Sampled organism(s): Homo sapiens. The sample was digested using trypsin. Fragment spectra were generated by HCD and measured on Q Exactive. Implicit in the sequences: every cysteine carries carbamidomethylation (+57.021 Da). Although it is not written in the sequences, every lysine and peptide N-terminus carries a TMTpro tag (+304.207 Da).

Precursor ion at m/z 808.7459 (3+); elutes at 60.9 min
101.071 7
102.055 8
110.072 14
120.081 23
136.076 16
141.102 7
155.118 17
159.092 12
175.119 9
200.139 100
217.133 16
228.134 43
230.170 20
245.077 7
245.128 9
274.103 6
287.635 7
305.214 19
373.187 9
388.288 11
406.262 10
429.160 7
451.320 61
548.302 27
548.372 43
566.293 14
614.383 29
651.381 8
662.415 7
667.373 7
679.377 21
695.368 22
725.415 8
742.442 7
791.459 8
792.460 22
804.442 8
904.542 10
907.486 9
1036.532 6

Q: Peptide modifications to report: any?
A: Yes. Modification entry: deamidation on N5.

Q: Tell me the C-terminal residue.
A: K = lysine.

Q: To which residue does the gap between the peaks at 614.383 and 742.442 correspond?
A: Gap: 128.059 | Match: glutamine (Q) | Residue mass: 128.059

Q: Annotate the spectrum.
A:
immonium Q 101.071
immonium E 102.055
immonium F 120.081
immonium Y 136.076
internal-TGD 274.103
tag ion 305.214
internal-PFQ 373.187
b1 406.262
y1 451.320
b2 566.293
y2 614.383
a3 651.381
b3 679.377
y3-17 725.415
y3 742.442
b4 792.460
b5 907.486
b6 1036.532

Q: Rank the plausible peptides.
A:
1. TCLLN[+0.9840]ETGDEPFQYK	99%

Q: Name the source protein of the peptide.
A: Glutamine synthetase (GLUL, P15104), residues 358 to 372.

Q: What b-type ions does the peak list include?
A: b1, b2, b3, b4, b5 and b6.